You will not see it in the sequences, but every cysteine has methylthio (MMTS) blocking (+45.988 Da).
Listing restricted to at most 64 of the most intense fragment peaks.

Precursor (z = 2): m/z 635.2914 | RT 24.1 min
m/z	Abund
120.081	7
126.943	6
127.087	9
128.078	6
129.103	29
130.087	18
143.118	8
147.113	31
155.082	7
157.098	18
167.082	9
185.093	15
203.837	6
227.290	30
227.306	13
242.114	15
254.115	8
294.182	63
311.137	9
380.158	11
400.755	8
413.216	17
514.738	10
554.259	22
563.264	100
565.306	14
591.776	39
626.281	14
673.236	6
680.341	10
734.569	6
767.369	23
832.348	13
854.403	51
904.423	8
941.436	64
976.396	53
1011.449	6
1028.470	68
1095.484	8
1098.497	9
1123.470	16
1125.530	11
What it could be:
1. SGPSSSSDRDFK, probability 0.99
Molecular formula: C51H80N16O22 | Mass error: +3.9 ppm | Explained intensity: 82% | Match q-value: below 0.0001 | Precursor neutral mass: 1268.568 Da
Fragment matches: 147.113 -> y1; 294.182 -> y2; 565.306 -> y4; 680.341 -> y5; 767.369 -> y6; 854.403 -> y7; 941.436 -> y8; 1028.470 -> y9; 514.738 -> y9(2+); 1125.530 -> y10; 563.264 -> y10(2+); 591.776 -> y11(2+); 242.114 -> b3; 976.396 -> b10; 1123.470 -> b11; 129.103 -> y1-18; 130.087 -> y1-17; 1011.449 -> y9-17; 554.259 -> y10-18(2+); 311.137 -> b4-18; 626.281 -> p-18(2+); 127.087 -> GP-28 internal; 155.082 -> GP internal; 157.098 -> PS-28 internal; 167.082 -> PS-18 internal; 185.093 -> PS internal; 120.081 -> imm F

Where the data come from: organism=Arabidopsis thaliana. The sample: strain: Col-0; material: seedlings, 7-day-old; extract: streptavidin pull-down of biotinylated proteins, on-bead trypsin digest. Proteins were digested with trypsin. Instrument used: Orbitrap Exploris 480. Fragmentation used: HCD.